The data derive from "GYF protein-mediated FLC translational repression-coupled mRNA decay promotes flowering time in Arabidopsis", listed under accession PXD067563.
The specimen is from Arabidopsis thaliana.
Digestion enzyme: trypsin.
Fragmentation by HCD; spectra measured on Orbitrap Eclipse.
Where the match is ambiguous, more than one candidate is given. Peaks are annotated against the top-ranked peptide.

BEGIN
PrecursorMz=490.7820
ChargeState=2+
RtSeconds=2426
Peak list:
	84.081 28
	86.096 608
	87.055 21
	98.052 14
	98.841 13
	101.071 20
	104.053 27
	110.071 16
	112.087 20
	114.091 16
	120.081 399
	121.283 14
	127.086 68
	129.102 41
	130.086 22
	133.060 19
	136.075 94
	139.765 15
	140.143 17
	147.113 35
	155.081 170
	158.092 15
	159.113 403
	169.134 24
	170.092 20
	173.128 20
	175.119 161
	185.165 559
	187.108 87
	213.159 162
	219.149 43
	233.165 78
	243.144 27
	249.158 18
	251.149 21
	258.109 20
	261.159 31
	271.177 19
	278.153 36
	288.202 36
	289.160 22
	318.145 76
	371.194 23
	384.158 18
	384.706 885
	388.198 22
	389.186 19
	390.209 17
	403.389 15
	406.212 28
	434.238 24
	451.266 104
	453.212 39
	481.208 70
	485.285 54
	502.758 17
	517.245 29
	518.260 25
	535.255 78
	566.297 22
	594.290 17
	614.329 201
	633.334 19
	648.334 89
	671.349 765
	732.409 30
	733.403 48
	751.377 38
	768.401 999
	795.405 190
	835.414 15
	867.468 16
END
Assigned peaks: [(86.10, "immonium L/I"), (112.09, "immonium R-NH3"), (127.09, "int(PG-CO)"), (136.08, "immonium Y"), (155.08, "int(PG)"), (158.09, "y1-NH3"), (175.12, "y1"), (185.17, "a2"), (213.16, "b2"), (271.18, "y2-NH3"), (288.20, "y2"), (318.15, "int(PGY)"), (384.16, "int(GYY)"), (384.71, "y6^2"), (434.24, "y7^2"), (451.27, "y3"), (481.21, "int(PGYY)"), (594.29, "int(PGYYL)"), (614.33, "y4"), (671.35, "y5"), (751.38, "y6-NH3"), (768.40, "y6"), (867.47, "y7")]
Candidate: IVPGYYLR
Conf.: 99%
Mods: none
Chemical formula: C48H73N11O11
Calculated monoisotopic mass: 979.5491 Da
Share of listed intensity explained: 69%
Cleavages seen: 7 of 7
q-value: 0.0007
Observed mass: 979.549 Da
Stretches of unproven order: none